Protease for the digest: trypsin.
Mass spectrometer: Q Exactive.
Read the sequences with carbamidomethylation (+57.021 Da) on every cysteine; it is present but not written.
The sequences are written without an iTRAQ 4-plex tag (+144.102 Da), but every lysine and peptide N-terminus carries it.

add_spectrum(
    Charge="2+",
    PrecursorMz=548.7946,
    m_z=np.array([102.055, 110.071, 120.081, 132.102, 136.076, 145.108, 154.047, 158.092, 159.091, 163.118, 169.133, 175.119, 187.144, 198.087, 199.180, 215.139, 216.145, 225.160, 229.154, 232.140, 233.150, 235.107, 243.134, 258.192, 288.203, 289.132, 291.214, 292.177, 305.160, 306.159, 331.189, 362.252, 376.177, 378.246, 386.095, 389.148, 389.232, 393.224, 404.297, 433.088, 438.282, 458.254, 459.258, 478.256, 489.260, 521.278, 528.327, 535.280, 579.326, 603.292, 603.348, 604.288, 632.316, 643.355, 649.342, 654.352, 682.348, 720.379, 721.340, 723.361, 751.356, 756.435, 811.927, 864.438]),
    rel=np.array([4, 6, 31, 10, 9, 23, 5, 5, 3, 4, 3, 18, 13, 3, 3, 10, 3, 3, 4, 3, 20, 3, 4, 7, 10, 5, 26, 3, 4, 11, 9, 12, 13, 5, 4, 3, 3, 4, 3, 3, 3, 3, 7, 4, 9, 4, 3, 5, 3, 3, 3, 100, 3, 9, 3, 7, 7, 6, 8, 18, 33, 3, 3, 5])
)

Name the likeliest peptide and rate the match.
ACLDFLTI, probability 99%

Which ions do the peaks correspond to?
604.288,b4+
751.356,b5+
120.081,Imm-F
145.108,intact tag
233.150,y2+
723.361,a5+
376.177,b2+
215.139,y2-H2O+
132.102,y1+
489.260,b3+
864.438,b6+
389.148,int. CLD
216.145,b1+

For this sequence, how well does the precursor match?
With a calculated m/z of 548.7951, the error comes to -0.9 ppm.

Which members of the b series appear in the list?
b1, b2, b3, b4, b5 and b6.

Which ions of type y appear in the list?
y1 and y2.